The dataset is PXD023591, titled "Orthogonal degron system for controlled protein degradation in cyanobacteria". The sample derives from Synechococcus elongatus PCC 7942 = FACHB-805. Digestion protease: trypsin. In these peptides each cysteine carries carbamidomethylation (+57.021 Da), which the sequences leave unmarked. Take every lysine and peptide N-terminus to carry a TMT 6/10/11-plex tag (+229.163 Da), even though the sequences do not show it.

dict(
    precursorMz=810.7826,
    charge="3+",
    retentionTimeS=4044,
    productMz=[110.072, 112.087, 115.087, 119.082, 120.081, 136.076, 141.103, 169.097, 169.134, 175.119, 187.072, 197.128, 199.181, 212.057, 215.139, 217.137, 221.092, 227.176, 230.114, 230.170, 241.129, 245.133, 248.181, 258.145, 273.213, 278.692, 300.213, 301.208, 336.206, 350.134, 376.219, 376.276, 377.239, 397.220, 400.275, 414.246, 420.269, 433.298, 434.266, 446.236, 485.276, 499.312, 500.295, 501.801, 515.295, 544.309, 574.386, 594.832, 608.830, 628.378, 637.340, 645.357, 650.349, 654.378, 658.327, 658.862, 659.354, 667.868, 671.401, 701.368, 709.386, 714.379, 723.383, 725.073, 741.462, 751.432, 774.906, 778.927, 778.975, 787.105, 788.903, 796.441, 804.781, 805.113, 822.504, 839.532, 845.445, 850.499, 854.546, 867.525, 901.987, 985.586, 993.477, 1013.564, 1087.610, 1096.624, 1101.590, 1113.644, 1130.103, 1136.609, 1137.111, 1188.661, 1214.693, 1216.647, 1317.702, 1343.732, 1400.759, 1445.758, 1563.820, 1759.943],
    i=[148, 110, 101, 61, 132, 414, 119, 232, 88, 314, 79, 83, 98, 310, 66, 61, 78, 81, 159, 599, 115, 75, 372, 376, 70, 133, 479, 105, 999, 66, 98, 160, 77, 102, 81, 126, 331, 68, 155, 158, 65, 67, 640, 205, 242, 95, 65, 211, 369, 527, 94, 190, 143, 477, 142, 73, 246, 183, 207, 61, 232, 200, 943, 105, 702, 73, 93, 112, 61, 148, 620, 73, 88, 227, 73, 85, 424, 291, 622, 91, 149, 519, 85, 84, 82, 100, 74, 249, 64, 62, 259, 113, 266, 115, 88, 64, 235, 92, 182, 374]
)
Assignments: 258.145 y3 +PAA, 414.246 y4 +R, 515.295 y5 +T, 628.378 y6 +L, 741.462 y7 +L, 854.546 y8 +L, 985.586 y9 +M, 1113.644 y10 +Q, 1214.693 y11 +T, 1343.732 y12 +E, 1400.759 y13 +G, 1563.820 y14 +Y, 1759.943 y16 +PV, 301.208 b1 +A, 400.275 b2 +V, 278.692 b3²⁺ +R, 671.401 b4 +D, 336.206 b4²⁺, 867.525 b6 +PV, 434.266 b6²⁺, 1087.610 b8 +YG, 544.309 b8²⁺, 1216.647 b9 +E, 608.830 b9²⁺, 1317.702 b10 +T, 659.354 b10²⁺, 1445.758 b11 +Q, 723.383 b11²⁺, 788.903 b12²⁺ +M, 845.445 b13²⁺ +L, 901.987 b14²⁺ +L, 397.220 y4-NH3, 1096.624 y10-NH3, 654.378 b4-NH3, 751.432 b5-NH3, 376.219 b5-NH3²⁺, 850.499 b6-NH3, 1013.564 b7-NH3, 650.349 b10-H2O²⁺, 714.379 b11-H2O²⁺, 273.213 a1, 839.532 a6, 1188.661 a9, 804.781 parent-H2O³⁺, 805.113 parent-NH3³⁺, 141.103 int(PA-CO), 169.097 int(PA), 169.134 int(PV-CO), 187.072 int(GE), 197.128 int(PV), 199.181 int(LL-CO), 215.139 int(LT), 217.137 int(ML-CO), 221.092 int(YG), 227.176 int(LL), 230.114 int(TQ), 245.133 int(ML), 350.134 int(YGE), 112.087 immonium R-NH3, 136.076 immonium Y, 230.170 whole tag
Suggested sequence: AVRDPVYGETQMLLLTRPAA
Assignment confidence: almost certain
Modified residues: only the fixed ones
Elemental formula: C105[13C]4H181N28[15N]O31S
Error: -1.8 ppm
Intensity explained: 69%
Neutral mass: 2429.326 Da
Stretches of unproven order: P5-V6, P18-A20